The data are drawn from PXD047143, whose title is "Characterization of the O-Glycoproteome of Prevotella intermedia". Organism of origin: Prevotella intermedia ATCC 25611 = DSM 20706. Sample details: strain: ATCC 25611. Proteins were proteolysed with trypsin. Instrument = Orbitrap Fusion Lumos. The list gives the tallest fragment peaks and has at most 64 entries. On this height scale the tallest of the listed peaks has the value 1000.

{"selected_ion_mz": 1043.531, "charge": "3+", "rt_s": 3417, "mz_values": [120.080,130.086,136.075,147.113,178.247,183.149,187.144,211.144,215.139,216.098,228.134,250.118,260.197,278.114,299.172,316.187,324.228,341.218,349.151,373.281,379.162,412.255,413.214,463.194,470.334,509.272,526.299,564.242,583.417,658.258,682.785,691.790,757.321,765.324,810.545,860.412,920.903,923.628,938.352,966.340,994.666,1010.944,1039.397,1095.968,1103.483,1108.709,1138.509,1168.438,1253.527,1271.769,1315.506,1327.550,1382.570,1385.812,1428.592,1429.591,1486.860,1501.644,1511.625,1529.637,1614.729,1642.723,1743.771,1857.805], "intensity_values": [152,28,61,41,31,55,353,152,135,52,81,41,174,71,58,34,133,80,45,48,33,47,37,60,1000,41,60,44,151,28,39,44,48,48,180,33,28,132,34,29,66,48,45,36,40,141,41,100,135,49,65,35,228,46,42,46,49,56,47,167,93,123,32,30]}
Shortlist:
1. TLTTDDGRYDDEFLTNYNAINIIPLLK | 99%
Elemental formula: C140H218N34O47
Theoretical neutral mass: 3127.5714 Da
Share of listed intensity explained: 88%
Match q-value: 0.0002
Cleavage: one end was not made by the enzyme
Order taken from the database: T1-L2, T4-R8, Y9-D10, N21-I22
Identified fragments: y1 = 147.113, y2 = 260.197, y3 = 373.281, y3++ = 187.144, y4 = 470.334, y5 = 583.417, y7 = 810.545, y8 = 923.628, y9 = 994.666, y10 = 1108.709, y11 = 1271.769, y12 = 1385.812, y13 = 1486.860, b2 = 215.139, b3 = 316.187, b8 = 860.412, b10 = 1138.509, b11 = 1253.527, b12 = 1382.570, b12++ = 691.790, b13 = 1529.637, b13++ = 765.324, b14 = 1642.723, b15 = 1743.771, b16 = 1857.805, b17++ = 1010.944, b19++ = 1103.483, y1-NH3 = 130.086, b12-H2O++ = 682.785, b13-H2O = 1511.625, b16-NH3++ = 920.903, a13 = 1501.644, a14 = 1614.729, int IP-CO = 183.149, int IP = 211.144, int TN = 216.098, int IN = 228.134, int NY-CO = 250.118, int NY = 278.114, int NAI = 299.172, int IIP = 324.228, int INI = 341.218, int YNA = 349.151, int TNY = 379.162, int AINI = 412.255, int NAIN = 413.214, int NYNA = 463.194, imm(F) = 120.080, imm(Y) = 136.075